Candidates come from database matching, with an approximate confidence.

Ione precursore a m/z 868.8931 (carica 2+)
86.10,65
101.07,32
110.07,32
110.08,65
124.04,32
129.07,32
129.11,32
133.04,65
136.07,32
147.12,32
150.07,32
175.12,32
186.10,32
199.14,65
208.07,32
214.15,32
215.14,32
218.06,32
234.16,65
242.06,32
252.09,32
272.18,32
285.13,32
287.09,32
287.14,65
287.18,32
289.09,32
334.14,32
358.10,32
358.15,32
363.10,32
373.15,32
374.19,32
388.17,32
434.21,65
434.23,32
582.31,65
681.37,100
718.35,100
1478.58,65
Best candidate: AGIC[Carbamidomethyl]GSC[Carbamidomethyl]AMMVNGRPR, probability 0.60
Precursor neutral mass: 1735.772 Da
Peak labels:
86.10,65 immonium L/I
101.07,32 a2
110.07,32 none
110.08,65 none
124.04,32 none
129.07,32 b2
129.11,32 none
133.04,65 immonium C(cam)
136.07,32 none
147.12,32 none
150.07,32 none
175.12,32 y1
186.10,32 none
199.14,65 none
208.07,32 none
214.15,32 a3
215.14,32 none
218.06,32 none
234.16,65 none
242.06,32 none
252.09,32 none
272.18,32 y2
285.13,32 none
287.09,32 none
287.14,65 none
287.18,32 none
289.09,32 none
334.14,32 none
358.10,32 none
358.15,32 none
363.10,32 none
373.15,32 none
374.19,32 none
388.17,32 internal GIC[Carbamidomethyl]G
434.21,65 none
434.23,32 none
582.31,65 y5-NH3
681.37,100 y6-NH3
718.35,100 none
1478.58,65 y13-NH3

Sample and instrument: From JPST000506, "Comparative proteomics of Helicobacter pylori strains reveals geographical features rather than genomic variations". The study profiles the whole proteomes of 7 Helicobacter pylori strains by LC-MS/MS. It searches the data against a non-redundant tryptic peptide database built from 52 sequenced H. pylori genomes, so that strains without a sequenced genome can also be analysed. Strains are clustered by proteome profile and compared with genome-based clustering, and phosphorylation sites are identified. Recorded for this sample: organism: Helicobacter pylori. Protease for the digest: trypsin.